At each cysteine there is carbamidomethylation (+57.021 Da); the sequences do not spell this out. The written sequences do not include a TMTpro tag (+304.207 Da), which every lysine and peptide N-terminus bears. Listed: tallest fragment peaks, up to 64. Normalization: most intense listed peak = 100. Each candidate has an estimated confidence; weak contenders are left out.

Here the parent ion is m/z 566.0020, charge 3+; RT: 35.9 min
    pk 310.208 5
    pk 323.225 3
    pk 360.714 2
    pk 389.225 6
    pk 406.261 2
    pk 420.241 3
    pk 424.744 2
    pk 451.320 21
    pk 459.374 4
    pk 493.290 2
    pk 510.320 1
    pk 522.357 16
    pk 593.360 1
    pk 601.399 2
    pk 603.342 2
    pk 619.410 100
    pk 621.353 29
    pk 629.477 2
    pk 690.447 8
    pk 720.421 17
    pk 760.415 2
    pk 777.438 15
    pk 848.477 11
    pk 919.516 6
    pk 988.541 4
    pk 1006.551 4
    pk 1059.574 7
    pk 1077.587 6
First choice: TSQVGAASAPAK, 0.99
Modifications: only the fixed ones; Precursor error: +1.7 ppm; Intensity explained: 92%; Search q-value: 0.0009; From protein: Treacle protein (TCOF1, Q13428); Taxon: Homo sapiens; Measured neutral mass: 1694.984 Da
Fragment matches: 451.32 is y1+, 522.36 is y2+, 619.41 is y3+, 310.21 is y3++, 690.45 is y4+, 406.26 is b1+, 493.29 is b2+, 621.35 is b3+, 720.42 is b4+, 777.44 is b5+, 848.48 is b6+, 919.52 is b7+, 1006.55 is b8+, 1077.59 is b9+, 601.40 is y3-H2O+, 603.34 is b3-H2O+, 760.42 is b5-NH3+, 988.54 is b8-H2O+, 1059.57 is b9-H2O+, 593.36 is a3+

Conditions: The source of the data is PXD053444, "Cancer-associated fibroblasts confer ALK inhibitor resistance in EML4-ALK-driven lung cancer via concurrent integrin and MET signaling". Organism: Homo sapiens. Conditions of this sample: run type: fraction series; extract: whole proteome (no phospho-enrichment); tmt channels: vehicle (DMSO) or ALK inhibitor (AL1), monoculture or coculture with fibroblasts, 4 replicates each; fraction: 15. Digested with trypsin. Acquisition instrument: Q Exactive.